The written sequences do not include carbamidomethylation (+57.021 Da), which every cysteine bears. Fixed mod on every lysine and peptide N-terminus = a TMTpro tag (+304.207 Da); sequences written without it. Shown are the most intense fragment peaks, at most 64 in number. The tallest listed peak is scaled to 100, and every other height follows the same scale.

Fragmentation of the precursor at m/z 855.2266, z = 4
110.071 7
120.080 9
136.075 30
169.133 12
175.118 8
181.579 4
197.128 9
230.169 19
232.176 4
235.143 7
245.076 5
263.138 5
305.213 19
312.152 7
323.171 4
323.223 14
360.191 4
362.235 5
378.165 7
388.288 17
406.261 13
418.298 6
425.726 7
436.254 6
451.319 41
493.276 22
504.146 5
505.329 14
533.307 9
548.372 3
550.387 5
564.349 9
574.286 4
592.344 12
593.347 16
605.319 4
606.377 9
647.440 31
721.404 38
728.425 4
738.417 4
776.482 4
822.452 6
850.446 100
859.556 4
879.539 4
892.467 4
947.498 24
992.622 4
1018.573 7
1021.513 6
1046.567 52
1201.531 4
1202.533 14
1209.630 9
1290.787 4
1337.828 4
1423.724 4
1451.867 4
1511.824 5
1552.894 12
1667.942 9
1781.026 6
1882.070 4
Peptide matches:
#1 TVTDEPVYVDLTLSENKEEPVK | confident, 99%
Modifications: only the fixed ones; Monoisotopic mass: 3416.8748 Da; Precursor mass error: +0.7 ppm; Share of listed intensity explained: 65%; Bond coverage: 18 of 21; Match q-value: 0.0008; Peptide ends: one end was not made by the enzyme; Residues whose order the peaks leave open: V9-D10, S14-E15, K17-E18
Labelled peaks: imm Y at 136.08 | int(PV-CO) at 169.13 | int(PV) at 197.13 | int(VY-CO) at 235.14 | int(DE) at 245.08 | int(VY) at 263.14 | cleaved tag at 305.21 | int(PVY) at 360.19 | int(YVD) at 378.17 | b1 at 406.26 | y1 at 451.32 | b2 at 505.33 | y2 at 550.39 | int(PVYVD) at 574.29 | b3 at 606.38 | y3 at 647.44 | b4 at 721.40 | y4 at 776.48 | a5 at 822.45 | b5 at 850.45 | b6 at 947.50 | a7 at 1018.57 | b7 at 1046.57 | b8 at 1209.63 | y6 at 1337.83 | b10 at 1423.72 | y7 at 1451.87 | y9 at 1667.94 | y10 at 1781.03 | y11 at 1882.07

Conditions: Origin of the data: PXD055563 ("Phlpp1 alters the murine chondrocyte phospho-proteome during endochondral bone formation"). Organism of origin: Mus musculus. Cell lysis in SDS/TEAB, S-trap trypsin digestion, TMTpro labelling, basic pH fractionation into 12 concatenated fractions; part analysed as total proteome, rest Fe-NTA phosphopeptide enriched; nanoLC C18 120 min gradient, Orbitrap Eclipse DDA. Sample conditions: material: chondrocytes; extract: total protein (unenriched); fraction: 09. Digested with trypsin.